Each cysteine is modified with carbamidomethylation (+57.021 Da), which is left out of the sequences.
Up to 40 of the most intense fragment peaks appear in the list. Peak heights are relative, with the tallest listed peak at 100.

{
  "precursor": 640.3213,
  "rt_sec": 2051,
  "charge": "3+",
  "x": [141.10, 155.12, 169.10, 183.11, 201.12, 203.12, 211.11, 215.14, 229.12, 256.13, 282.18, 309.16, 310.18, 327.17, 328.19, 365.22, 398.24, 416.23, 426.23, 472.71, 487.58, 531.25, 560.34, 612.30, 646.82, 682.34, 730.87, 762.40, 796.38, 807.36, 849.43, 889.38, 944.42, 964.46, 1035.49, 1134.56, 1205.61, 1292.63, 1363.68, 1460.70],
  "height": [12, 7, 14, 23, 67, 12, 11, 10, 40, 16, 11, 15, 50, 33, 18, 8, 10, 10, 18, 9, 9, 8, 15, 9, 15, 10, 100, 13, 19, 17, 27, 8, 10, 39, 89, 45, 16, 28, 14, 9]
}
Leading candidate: EVVMPASAVADSSDGEKVK - very high
Monoisotopic mass: 1917.9354 Da
Precursor mass error: +3.5 ppm
Matched intensity: 79%
Backbone bonds with an ion: 12 of 18
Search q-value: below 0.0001
From protein: L-serine ammonia-lyase (SMACR_02611, A0A8S9A864)
Stretches of unproven order: E1-V2, S13-D14, G15-K19
Peaks accounted for:
730.87 y15++
1035.49 y10+
201.12 a2+
310.18 b3-H2O+
1134.56 y11+
229.12 b2+
964.46 y9+
327.17 PASA internal
1292.63 y13+
849.43 y8+
796.38 y16++
328.19 b3+
426.23 PASAV internal
256.13 PAS internal
1205.61 y12+
646.82 y13++
560.34 y5+
1363.68 y14+
169.10 PA internal
762.40 y7+
141.10 PA-CO internal
211.11 b2-H2O+
682.34 y14++

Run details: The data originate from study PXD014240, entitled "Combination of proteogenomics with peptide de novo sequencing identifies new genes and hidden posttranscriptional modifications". Taxon: Sordaria macrospora. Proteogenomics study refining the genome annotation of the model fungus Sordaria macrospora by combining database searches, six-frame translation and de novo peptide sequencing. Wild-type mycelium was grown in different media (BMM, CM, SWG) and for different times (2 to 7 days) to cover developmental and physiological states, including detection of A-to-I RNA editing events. Sample details: strain: R19027 (wild type); genotype: wild type; genome: PRJNA391581; material: mycelium; time: 7 days; medium: BMM liquid medium; method: trypsin digestion, pH 8. Digestion of the proteins employed trypsin.